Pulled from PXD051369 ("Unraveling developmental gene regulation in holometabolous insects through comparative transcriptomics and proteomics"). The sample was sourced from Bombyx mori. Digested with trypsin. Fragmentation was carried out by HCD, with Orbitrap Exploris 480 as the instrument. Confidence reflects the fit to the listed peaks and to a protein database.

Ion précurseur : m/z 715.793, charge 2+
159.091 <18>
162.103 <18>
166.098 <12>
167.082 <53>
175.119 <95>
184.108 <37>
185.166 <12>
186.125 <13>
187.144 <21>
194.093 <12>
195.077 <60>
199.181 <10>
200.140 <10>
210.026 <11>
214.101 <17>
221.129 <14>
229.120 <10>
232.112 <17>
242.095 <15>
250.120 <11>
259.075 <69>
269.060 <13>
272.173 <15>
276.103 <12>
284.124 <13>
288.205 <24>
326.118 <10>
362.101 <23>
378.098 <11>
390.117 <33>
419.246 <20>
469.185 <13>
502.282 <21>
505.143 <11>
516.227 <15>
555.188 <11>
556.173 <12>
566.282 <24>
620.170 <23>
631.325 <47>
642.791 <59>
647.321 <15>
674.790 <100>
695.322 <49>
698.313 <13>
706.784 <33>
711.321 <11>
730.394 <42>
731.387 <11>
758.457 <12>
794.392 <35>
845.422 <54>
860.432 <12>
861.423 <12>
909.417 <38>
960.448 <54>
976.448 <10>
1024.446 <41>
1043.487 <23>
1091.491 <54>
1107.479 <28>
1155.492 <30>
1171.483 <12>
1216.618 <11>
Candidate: QM(+15.99)MDDVEM(+15.99)MIR
Match probability: 0.80
Close rivals: QMM(+15.99)DDVEM(+15.99)MIR (prob. 0.10); QM(+15.99)MDDVEMM(+15.99)IR (prob. 0.05)
The fragments leave the site open.
Observed mass: 1429.571 Da
Peaks accounted for (first sequence): y1+ = 175.119 | b2-NH3+ = 259.075 | b2+ = 276.103 | y2+ = 288.205 | int. MDD = 362.101 | b3-NH3+ = 390.117 | y3+ = 419.246 | y4-CH4SO+ = 502.282 | b4-NH3+ = 505.143 | y4+ = 566.282 | b5-NH3+ = 620.170 | y5-CH4SO+ = 631.325 | y5+ = 695.322 | prec-H2O++ = 706.784 | y6-CH4SO+ = 730.394 | y6+ = 794.392 | y7-CH4SO+ = 845.422 | y7+ = 909.417 | y8-CH4SO+ = 960.448 | y8+ = 1024.446 | y9-CH4SO+ = 1091.491 | y9+ = 1155.492